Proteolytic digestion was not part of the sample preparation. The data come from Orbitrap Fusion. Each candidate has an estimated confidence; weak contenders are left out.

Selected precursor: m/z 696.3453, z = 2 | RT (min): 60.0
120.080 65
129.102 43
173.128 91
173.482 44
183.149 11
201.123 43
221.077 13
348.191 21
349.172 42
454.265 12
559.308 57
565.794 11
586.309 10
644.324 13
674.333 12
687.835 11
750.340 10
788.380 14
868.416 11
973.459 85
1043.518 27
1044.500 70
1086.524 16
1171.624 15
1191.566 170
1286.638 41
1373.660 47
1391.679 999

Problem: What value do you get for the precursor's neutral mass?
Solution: Subtract 1.00728 from the m/z and multiply the result by 2: 1390.676 Da.

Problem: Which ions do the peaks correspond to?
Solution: 221.077: y2; 349.172: y3; 559.308: y5; 674.333: y6; 788.380: y7; 973.459: y9; 1044.500: y10; 1191.566: y11; 201.123: b2; 348.191: b3; 1043.518: b10; 586.309: b11²⁺; 1286.638: b12; 173.128: a2; 687.835: precursor-NH3²⁺; 1391.679: precursor; 454.265: internal-DPLK; 120.080: immonium F

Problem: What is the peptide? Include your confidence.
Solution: SIFAGQNDPLKDS
Probability correct: 99%
Other candidates: none in contention